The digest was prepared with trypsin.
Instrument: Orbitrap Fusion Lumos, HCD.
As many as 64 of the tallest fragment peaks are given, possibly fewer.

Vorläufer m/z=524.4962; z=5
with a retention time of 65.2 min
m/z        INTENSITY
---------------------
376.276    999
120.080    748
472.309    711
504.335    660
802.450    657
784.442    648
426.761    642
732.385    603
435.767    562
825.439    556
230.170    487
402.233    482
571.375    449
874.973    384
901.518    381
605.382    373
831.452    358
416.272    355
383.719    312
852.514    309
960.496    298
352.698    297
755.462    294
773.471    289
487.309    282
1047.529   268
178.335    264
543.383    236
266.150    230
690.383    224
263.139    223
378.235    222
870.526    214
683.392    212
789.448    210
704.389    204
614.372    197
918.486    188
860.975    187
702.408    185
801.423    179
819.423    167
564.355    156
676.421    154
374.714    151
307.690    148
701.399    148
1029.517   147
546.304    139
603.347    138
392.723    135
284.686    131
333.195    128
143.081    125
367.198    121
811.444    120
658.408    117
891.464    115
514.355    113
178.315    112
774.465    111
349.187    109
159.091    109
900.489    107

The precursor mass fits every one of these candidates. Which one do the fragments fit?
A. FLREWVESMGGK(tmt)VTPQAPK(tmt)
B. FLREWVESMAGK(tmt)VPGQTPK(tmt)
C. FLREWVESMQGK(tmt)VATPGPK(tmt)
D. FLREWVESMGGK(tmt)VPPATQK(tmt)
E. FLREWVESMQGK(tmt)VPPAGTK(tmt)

Candidate D.

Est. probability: 0.99
Peak identities: imm. F at 120.080, imm. W at 159.091, cleaved tag at 230.170, int. PPA at 266.150, int. PPAT at 367.198, y1 at 376.276, y5-H2O++ at 378.235, y6-H2O++ at 426.761, y6++ at 435.767, int. GGK(tmt) at 472.309, y2-NH3 at 487.309, y2 at 504.335, int. GK(tmt)V at 514.355, b4 at 546.304, int. GGK(tmt)V at 571.375, int. MGGK(tmt) at 603.347, y3 at 605.382, y4-H2O at 658.408, y4 at 676.421, a5 at 704.389, b5 at 732.385, y5-H2O at 755.462, y5 at 773.471, b12++ at 825.439, b6 at 831.452, y6-H2O at 852.514, y6 at 870.526, b13++ at 874.973, b7 at 960.496, b8-H2O at 1029.517, b8 at 1047.529